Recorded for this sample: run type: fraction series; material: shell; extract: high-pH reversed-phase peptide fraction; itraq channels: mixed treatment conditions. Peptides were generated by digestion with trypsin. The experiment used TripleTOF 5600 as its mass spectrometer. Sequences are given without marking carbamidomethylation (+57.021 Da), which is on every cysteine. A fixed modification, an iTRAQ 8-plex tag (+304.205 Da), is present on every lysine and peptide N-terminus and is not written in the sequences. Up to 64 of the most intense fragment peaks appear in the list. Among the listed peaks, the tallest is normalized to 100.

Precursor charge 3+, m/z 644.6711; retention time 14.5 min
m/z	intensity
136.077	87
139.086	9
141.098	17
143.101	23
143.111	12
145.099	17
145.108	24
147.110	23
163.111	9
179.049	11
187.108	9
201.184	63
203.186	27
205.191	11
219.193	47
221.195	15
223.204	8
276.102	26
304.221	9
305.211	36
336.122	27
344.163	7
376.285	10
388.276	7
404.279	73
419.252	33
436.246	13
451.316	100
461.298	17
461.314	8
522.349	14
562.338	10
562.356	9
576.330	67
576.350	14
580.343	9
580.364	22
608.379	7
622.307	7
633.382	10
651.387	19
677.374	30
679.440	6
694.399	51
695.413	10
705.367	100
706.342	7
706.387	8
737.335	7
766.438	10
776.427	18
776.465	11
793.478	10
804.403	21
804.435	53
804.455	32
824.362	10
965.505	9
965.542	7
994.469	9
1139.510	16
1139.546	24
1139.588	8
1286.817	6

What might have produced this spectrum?
VGDEVYGDVNEK [firm]

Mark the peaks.
imm(Y)	136.077
whole tag	305.211
a1	376.285
b1	404.279
y1	451.316
b2	461.298
b3	576.330
y3-NH3	677.374
y3	694.399
b4	705.367
b5	804.435
b8	1139.546